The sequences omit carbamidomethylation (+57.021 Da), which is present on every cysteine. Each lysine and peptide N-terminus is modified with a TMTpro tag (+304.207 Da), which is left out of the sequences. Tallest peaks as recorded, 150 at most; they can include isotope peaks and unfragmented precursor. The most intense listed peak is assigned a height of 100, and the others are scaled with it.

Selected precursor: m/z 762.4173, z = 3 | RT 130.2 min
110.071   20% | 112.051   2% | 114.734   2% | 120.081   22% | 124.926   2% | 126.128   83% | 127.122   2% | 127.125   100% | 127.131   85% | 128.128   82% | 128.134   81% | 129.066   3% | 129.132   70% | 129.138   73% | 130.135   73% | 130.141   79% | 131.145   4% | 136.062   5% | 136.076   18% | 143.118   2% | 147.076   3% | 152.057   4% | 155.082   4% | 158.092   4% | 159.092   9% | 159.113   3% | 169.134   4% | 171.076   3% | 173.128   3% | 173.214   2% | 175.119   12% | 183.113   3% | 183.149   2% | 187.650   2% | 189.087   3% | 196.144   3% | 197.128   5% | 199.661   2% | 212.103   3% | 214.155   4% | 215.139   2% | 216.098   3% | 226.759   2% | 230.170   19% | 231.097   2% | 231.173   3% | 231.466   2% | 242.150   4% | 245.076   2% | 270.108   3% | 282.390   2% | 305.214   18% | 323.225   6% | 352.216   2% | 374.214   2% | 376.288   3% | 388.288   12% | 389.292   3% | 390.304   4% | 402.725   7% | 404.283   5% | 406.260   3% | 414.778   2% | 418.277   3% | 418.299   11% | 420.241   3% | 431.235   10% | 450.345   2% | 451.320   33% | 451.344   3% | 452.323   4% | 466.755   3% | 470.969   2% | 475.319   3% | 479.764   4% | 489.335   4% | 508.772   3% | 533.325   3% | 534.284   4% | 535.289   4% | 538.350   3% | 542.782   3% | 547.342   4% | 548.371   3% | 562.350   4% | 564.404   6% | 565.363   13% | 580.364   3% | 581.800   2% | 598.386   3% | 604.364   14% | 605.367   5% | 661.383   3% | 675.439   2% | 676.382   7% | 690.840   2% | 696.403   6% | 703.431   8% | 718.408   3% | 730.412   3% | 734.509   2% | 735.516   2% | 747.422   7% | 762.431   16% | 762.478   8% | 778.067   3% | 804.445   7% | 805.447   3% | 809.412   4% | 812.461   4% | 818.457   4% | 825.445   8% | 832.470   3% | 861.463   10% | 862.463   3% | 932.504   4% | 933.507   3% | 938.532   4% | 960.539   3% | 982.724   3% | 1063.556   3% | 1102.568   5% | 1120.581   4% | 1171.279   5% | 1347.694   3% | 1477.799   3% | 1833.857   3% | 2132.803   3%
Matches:
1. LEEAGGATSVQIEMNK, probability 0.99
Modified residues: only the fixed ones
Formula: C85[13C]14H167N21[15N]4O33S
Error: +3.1 ppm
Share of listed intensity explained: 67%
Observed mass: 2284.230 Da
Stretches of unproven order: T8-S9, V10-Q11
Fragment ions: tag reporter = 126.128 | tag reporter = 127.122 | tag reporter = 127.125 | tag reporter = 127.131 | tag reporter = 128.128 | tag reporter = 128.134 | tag reporter = 129.132 | tag reporter = 129.138 | tag reporter = 130.135 | tag reporter = 130.141 | tag reporter = 131.145 | cleaved tag = 305.214 | a(1) = 390.304 | b(1) = 418.299 | y(1) = 451.320 | y(1) isotope = 452.323 | b(2) = 547.342 | y(2) = 565.363 | b(3) = 676.382 | y(3) = 696.403 | b(4) = 747.422 | b(5) = 804.445 | b(5) isotope = 805.447 | y(4) = 825.445 | b(6) = 861.463 | b(6) isotope = 862.463 | b(7) = 932.504 | b(7) isotope = 933.507 | y(5) = 938.532 | b(9)-H2O = 1102.568 | b(9) = 1120.581

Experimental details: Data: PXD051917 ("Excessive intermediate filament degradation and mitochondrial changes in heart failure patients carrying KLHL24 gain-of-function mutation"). Origin (species): Homo sapiens. Protease for the digest: trypsin. For these measurements the instrument was Orbitrap Exploris 480 and fragmentation was done by HCD.